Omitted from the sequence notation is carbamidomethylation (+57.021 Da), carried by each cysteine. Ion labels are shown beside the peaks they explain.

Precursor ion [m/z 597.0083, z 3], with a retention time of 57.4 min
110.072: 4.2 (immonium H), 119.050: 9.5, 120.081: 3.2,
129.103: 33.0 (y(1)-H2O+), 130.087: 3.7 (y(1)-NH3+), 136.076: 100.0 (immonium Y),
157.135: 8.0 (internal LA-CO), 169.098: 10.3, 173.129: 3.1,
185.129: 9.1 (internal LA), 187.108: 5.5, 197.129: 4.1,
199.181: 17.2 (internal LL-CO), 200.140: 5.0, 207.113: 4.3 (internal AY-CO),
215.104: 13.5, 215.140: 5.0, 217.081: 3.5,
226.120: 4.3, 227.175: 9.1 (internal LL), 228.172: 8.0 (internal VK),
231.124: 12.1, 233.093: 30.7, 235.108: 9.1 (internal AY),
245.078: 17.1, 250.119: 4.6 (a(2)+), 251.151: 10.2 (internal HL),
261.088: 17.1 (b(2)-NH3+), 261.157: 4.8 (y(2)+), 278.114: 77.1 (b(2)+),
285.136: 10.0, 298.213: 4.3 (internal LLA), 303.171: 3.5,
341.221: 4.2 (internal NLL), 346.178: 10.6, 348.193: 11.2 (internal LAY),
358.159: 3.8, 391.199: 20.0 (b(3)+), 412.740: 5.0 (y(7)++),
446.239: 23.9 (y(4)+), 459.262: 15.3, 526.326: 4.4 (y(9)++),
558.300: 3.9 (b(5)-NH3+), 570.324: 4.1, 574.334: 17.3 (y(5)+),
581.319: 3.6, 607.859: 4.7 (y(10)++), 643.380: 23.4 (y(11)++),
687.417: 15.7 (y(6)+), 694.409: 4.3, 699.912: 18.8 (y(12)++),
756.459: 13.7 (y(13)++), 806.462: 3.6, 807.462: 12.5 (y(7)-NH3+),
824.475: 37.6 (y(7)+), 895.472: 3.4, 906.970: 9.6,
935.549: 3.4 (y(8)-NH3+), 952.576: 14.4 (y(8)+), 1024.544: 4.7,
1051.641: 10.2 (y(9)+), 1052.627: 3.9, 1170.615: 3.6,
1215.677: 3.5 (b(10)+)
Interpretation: YNLLAYVKHLKGQNK, 99%
Modifications: none | Chemical formula: C83H133N23O21 | Source protein: Interferon-induced protein with tetratricopeptide repeats 5 (IFIT5, Q13325) | Protein positions: 54-68 | Taxon: Homo sapiens | Neutral mass: 1788.003 Da

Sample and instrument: Organism of origin: Homo sapiens. How were the ions fragmented? By HCD.